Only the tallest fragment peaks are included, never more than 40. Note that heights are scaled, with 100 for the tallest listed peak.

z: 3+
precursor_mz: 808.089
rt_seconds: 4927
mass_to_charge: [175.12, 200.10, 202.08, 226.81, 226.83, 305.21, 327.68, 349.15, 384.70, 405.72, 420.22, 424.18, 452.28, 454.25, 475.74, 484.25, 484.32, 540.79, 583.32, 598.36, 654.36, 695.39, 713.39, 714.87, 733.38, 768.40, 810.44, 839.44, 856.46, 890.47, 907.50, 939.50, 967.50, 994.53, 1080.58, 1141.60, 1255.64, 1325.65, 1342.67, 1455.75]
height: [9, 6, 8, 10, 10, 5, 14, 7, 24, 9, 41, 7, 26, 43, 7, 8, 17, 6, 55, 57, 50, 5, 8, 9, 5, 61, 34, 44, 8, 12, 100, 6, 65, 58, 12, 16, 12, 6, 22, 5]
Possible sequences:
  (+304.21)-FMANAQISNFSPPDNPIVR, firm, 99%
Modifications: a TMTpro tag on the N-terminus | Calculated mass: 2421.2436 Da | Protein: Mechanosensitive ion channel MscS domain-containing protein (Bd2063, Q6MLE8) | Residues: 232-250 | Protein's organism: Bdellovibrio bacteriovorus
Fragment assignments: y1 = 175.12; y4 = 484.32; y5 = 598.36; y6 = 713.39; y7 = 810.44; y7++ = 405.72; y8 = 907.50; y8++ = 454.25; y9 = 994.53; y10 = 1141.60; y11 = 1255.64; y12 = 1342.67; y13 = 1455.75; b1 = 452.28; b2 = 583.32; b3 = 654.36; b4 = 768.40; b5 = 839.44; b6 = 967.50; b7 = 1080.58; y6-H2O = 695.39; y8-NH3 = 890.47; y12-NH3 = 1325.65; a6 = 939.50; int(AQ) = 200.10; int(SN) = 202.08; int(SNF) = 349.15; int(PPDN) = 424.18; whole tag = 305.21

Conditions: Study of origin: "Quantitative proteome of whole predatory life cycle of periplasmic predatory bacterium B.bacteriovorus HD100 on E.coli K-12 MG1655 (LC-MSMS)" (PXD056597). Organism of origin: Bdellovibrio bacteriovorus HD100. Recorded for this sample: strain: HD100 and K-12 MG1655; material: cell pellet; genotype: wild type; medium: Ca/HEPES buffer. Proteins were subjected to digestion with trypsin. The mass spectrometer used for acquisition was Orbitrap Fusion Lumos.